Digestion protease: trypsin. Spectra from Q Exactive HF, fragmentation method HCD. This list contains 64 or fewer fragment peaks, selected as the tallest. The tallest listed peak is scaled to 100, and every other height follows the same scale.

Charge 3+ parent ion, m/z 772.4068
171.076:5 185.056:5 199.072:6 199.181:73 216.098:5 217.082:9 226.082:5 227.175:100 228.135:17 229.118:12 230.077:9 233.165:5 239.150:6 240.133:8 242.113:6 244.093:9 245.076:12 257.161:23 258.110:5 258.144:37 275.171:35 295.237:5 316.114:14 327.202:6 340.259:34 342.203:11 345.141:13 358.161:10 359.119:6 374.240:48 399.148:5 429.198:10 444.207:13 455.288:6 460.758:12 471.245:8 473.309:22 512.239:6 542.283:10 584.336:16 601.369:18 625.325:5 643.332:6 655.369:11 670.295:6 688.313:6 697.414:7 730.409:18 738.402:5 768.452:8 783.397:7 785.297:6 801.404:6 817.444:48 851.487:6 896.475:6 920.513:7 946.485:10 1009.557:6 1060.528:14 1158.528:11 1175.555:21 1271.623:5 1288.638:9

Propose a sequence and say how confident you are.
ILLLDEATSALDNESEQVVQK
Probability correct: 0.99
Not ruled out: none found

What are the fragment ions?
| m/z | ion |
|---|---|
| 275.171 | y(2)+ |
| 374.240 | y(3)+ |
| 473.309 | y(4)+ |
| 601.369 | y(5)+ |
| 730.409 | y(6)+ |
| 817.444 | y(7)+ |
| 946.485 | y(8)+ |
| 1060.528 | y(9)+ |
| 1175.555 | y(10)+ |
| 1288.638 | y(11)+ |
| 227.175 | b(2)+ |
| 340.259 | b(3)+ |
| 697.414 | b(6)+ |
| 768.452 | b(7)+ |
| 257.161 | y(2)-H2O+ |
| 258.144 | y(2)-NH3+ |
| 584.336 | y(5)-NH3+ |
| 1158.528 | y(10)-NH3+ |
| 1271.623 | y(11)-NH3+ |
| 851.487 | b(8)-H2O+ |
| 1009.557 | b(10)-H2O+ |
| 199.181 | a(2)+ |
| 199.072 | internal ES-H2O |
| 216.098 | internal NE-CO |
| 217.082 | internal ES |
| 226.082 | internal NE-H2O |
| 228.135 | internal QV |
| 229.118 | internal LD |
| 230.077 | internal DN |
| 244.093 | internal NE |
| 245.076 | internal DE |
| 258.110 | internal EQ |
| 316.114 | internal DEA |
| 327.202 | internal QVV |
| 342.203 | internal LLD |
| 345.141 | internal SEQ |
| 358.161 | internal LDE |
| 359.119 | internal DNE |
| 429.198 | internal LDEA |
| 444.207 | internal SEQV |
| 455.288 | internal LLLD |
| 471.245 | internal LLDE |

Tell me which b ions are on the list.
b2, b3, b6 and b7.

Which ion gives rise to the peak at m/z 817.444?
The identity of the m/z 817.444 peak is y(7)+: the last 7 residues (SEQVVQK), charge 1+.

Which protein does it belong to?
p-GlycoProtein related (pgp-6, Q22656, Caenorhabditis elegans), residues 540 to 560 (shared; other genes: 1).